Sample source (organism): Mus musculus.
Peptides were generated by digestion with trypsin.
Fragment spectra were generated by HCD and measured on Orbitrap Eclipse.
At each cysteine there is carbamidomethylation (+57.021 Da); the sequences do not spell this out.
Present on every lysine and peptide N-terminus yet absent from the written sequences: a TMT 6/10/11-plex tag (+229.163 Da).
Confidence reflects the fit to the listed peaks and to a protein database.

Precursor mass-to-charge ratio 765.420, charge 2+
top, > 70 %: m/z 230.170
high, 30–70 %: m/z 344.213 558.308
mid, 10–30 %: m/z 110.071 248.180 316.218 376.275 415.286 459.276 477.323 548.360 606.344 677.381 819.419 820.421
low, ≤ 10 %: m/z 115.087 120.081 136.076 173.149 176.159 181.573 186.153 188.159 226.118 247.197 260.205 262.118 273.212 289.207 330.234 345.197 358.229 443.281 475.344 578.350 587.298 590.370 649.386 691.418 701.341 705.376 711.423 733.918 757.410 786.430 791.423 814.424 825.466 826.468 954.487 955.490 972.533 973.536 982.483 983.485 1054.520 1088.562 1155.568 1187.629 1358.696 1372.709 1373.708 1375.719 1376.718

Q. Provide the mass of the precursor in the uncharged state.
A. Mass (neutral) 1528.825 Da, computed as (m/z − 1.00728) × 2.

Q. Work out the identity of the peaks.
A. 376.28 (y1); 477.32 (y2); 548.36 (y3); 711.42 (y4); 825.47 (y5); 972.53 (y6); 344.21 (b1); 443.28 (b2); 558.31 (b3); 705.38 (b4); 819.42 (b5); 982.48 (b6); 316.22 (a1); 415.29 (a2); 677.38 (a4); 791.42 (a5); 954.49 (a6); 120.08 (immonium F); 136.08 (immonium Y); 230.17 (cleaved tag)

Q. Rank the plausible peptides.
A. NVDFNYATK, probability 99%

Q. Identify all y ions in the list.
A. y1, y2, y3, y4, y5 and y6.